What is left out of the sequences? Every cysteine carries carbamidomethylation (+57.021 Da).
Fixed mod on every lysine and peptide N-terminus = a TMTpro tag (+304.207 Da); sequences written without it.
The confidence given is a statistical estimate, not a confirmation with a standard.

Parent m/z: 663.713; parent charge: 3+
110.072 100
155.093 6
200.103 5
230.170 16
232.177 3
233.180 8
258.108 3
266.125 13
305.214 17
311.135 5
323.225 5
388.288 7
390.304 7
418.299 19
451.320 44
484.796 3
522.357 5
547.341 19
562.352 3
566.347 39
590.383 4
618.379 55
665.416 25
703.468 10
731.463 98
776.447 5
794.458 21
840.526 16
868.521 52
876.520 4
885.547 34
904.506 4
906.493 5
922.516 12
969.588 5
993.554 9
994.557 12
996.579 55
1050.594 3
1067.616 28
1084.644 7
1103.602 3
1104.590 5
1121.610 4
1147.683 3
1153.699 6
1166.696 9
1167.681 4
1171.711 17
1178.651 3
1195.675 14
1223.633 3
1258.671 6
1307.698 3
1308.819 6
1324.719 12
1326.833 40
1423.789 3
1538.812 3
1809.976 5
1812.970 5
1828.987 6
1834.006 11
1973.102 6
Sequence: LEALHQAQEVDK (99%)
Mods: only the fixed ones
Calculated mass: 1988.1188 Da
Intensity explained: 75%
Cleavages seen: 11 of 11
Precursor neutral mass: 1988.117 Da
Fragment assignments: 451.320 (y(1)) | 566.347 (y(2)) | 665.416 (y(3)) | 794.458 (y(4)) | 922.516 (y(5)) | 993.554 (y(6)) | 1121.610 (y(7)) | 1258.671 (y(8)) | 418.299 (b(1)) | 547.341 (b(2)) | 618.379 (b(3)) | 731.463 (b(4)) | 868.521 (b(5)) | 996.579 (b(6)) | 1067.616 (b(7)) | 1195.675 (b(8)) | 1324.719 (b(9)) | 1423.789 (b(10)) | 1538.812 (b(11)) | 776.447 (y(4)-H2O) | 904.506 (y(5)-H2O) | 1103.602 (y(7)-H2O) | 1104.590 (y(7)-NH3) | 1050.594 (b(7)-NH3) | 1178.651 (b(8)-NH3) | 1307.698 (b(9)-NH3) | 390.304 (a(1)) | 590.383 (a(3)) | 703.468 (a(4)) | 840.526 (a(5)) | 1167.681 (a(8)) | 200.103 (int QA) | 258.108 (int QE) | 266.125 (int HQ) | 110.072 (imm(H)) | 305.214 (cleaved tag)

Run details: The specimen is from Python bivittatus. The digestion used trypsin. The spectra were recorded on Q Exactive HF-X. The software merged each recognised isotope cluster into one peak at charge 1.